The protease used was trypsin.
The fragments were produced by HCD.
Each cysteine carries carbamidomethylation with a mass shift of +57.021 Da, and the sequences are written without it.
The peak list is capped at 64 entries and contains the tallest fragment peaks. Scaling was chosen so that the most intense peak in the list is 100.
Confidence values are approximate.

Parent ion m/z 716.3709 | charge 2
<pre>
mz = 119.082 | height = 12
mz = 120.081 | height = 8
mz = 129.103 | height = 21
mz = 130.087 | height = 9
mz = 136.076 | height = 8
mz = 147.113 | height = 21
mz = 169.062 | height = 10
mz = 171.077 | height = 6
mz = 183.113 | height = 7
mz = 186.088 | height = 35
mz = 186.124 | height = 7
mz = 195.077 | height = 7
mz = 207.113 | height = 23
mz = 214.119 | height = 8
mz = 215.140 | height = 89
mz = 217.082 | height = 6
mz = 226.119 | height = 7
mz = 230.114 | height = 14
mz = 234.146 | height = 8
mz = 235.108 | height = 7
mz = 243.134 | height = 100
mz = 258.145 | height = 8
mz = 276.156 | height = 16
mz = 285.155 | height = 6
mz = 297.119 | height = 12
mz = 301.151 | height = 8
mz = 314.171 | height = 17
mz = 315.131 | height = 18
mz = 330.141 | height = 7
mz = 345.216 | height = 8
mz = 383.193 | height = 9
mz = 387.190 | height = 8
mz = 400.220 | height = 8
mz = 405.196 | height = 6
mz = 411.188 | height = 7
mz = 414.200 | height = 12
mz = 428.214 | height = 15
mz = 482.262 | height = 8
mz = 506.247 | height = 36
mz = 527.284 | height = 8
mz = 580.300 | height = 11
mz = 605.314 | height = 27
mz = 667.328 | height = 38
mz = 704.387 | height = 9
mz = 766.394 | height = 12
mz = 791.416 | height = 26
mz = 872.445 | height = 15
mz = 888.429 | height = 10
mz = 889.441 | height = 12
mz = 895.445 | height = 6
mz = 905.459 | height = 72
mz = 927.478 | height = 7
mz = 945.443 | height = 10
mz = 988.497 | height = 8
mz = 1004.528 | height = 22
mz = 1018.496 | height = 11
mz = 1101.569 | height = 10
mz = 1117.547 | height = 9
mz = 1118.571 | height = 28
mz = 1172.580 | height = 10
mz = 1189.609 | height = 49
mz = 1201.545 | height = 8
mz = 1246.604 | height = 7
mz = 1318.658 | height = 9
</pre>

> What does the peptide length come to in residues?
Its length is 13 residues.

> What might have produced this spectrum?
IEANVNSVVTEEK (0.99)

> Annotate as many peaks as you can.
  147.113 y1 +K
  276.156 y2 +E
  405.196 y3 +E
  506.247 y4 +T
  605.314 y5 +V
  704.387 y6 +V
  791.416 y7 +S
  905.459 y8 +N
  1004.528 y9 +V
  1118.571 y10 +N
  1189.609 y11 +A
  1318.658 y12 +E
  243.134 b2 +IE
  314.171 b3 +A
  428.214 b4 +N
  527.284 b5 +V
  129.103 y1-H2O
  130.087 y1-NH3
  258.145 y2-H2O
  387.190 y3-H2O
  888.429 y8-NH3
  1172.580 y11-NH3
  411.188 b4-NH3
  215.140 a2
  400.220 a4
  186.088 int(AN)
  186.124 int(NV-CO)
  214.119 int(NV)
  285.155 int(ANV)
  297.119 int(EAN-H2O)
  301.151 int(VNS)
  315.131 int(EAN)
  414.200 int(EANV)